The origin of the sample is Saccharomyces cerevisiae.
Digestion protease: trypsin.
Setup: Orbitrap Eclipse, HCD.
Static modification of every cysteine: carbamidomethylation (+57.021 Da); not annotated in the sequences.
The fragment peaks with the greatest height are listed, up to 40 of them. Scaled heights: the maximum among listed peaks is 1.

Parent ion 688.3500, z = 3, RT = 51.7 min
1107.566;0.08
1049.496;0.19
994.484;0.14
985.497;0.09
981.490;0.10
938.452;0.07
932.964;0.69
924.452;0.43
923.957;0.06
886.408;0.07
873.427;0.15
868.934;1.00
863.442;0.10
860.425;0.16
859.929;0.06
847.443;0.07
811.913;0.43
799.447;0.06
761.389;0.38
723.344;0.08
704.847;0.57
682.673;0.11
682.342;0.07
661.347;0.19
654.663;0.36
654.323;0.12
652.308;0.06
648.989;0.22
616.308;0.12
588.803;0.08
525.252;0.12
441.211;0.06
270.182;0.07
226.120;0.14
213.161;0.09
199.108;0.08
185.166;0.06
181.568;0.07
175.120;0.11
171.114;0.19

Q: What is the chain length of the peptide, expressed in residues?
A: The peptide has 17 residues.

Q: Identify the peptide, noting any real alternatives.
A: TPQNTITMFRPDK[Acetyl]NMAR
Reliability: very likely

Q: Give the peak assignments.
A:
m/z 171.11: a2
m/z 175.12: y1
m/z 199.11: b2
m/z 226.12: int(PQ)
m/z 441.21: b4
m/z 588.80: y9²⁺
m/z 654.32: y10²⁺
m/z 654.66: y16³⁺
m/z 661.35: y5
m/z 682.34: p-H2O³⁺
m/z 682.67: p-NH3³⁺
m/z 704.85: y11²⁺
m/z 761.39: y12²⁺
m/z 811.91: y13²⁺
m/z 859.93: y14-H2O²⁺
m/z 860.43: y14-NH3²⁺
m/z 868.93: y14²⁺
m/z 873.43: y7
m/z 923.96: y15-H2O²⁺
m/z 924.45: y15-NH3²⁺
m/z 932.96: y15²⁺
m/z 981.49: y16²⁺